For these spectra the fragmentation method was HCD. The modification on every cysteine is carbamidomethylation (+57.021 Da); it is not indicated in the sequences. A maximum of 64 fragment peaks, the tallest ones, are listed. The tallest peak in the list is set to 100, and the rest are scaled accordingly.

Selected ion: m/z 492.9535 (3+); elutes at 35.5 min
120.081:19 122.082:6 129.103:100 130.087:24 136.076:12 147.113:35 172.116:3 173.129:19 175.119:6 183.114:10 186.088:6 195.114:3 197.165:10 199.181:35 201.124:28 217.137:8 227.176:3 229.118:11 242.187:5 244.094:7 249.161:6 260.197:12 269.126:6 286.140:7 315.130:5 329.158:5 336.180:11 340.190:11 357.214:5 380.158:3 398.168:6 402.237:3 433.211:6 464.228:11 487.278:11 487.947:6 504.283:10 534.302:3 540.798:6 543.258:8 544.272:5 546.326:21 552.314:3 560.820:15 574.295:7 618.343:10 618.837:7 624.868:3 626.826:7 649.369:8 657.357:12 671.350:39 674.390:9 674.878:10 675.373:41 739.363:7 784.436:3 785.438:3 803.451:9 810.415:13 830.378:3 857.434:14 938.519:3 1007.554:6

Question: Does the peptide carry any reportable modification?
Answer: None to report.

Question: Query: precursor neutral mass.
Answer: 1475.839 Da. Working: subtract the proton mass 1.00728 from the m/z, then multiply by 3.

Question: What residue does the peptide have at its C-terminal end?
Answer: K, that is, lysine.

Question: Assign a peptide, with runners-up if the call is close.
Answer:
- KLDLGFKEGQTIK: confident

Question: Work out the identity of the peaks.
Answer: 129.10 y1-H2O, 675.37 y6, 147.11 y1, 130.09 y1-NH3, 546.33 y5, 120.08 Imm-F, 560.82 y10^2, 657.36 b6-NH3, 260.20 y2, 340.19 b3-NH3, 487.28 precursor-NH3^3, 504.28 y9^2, 618.34 y11^2, 674.88 y12^2, 674.39 b6, 286.14 DLG internal, 433.21 DLGF internal, 1007.55 y9, 357.21 b3, 242.19 b2, 315.13 EGQ internal, 552.31 y10-NH3^2, 402.24 y7^2

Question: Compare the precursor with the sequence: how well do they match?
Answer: Theory gives m/z 492.9522; the error is then +2.6 ppm.